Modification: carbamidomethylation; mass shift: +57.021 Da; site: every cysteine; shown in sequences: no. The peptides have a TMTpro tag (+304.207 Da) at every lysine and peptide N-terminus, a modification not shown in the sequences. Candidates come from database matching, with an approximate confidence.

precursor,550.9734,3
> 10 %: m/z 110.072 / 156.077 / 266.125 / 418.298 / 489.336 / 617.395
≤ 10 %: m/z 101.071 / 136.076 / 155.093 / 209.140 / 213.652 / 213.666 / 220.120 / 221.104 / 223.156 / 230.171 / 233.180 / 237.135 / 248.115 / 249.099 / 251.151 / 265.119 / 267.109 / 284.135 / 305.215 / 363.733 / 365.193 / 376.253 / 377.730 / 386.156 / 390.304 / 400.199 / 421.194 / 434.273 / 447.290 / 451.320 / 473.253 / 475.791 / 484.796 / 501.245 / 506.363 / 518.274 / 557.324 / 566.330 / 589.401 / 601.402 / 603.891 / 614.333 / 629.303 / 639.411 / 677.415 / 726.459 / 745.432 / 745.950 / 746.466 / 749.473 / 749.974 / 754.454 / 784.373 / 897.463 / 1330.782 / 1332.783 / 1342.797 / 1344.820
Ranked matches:
- LAQHITYVHQH [0.99]
Calculated mass: 1649.8963 Da | Error: +1.3 ppm | Cleavages seen: 10 of 10 | Peptide ends: one end was not made by the enzyme | Order taken from the database: none
Fragment assignments: 156.077 y1, 284.135 y2, 421.194 y3, 784.373 y6, 897.463 y7, 418.298 b1, 489.336 b2, 617.395 b3, 754.454 b4, 377.730 b4²⁺, 434.273 b5²⁺, 484.796 b6²⁺, 566.330 b7²⁺, 266.125 y2-H2O, 267.109 y2-NH3, 475.791 b6-H2O²⁺, 557.324 b7-H2O²⁺, 390.304 a1, 589.401 a3, 726.459 a4, 209.140 internal VH-CO, 223.156 internal HI-CO, 237.135 internal VH, 251.151 internal HI, 265.119 internal TY, 365.193 internal VHQ, 400.199 internal YVH, 501.245 internal TYVH, 101.071 imm Q, 110.072 imm H, 136.076 imm Y, 305.215 cleaved tag

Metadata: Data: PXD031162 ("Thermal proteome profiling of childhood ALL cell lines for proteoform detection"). The specimen is from Homo sapiens. Experimental condition: material: cells; health: childhood B cell precursor acute lymphoblastic leukemia; extract: soluble protein after heat treatment; fraction: 55. Proteolysis: trypsin. Run on Q Exactive HF, fragmented with HCD.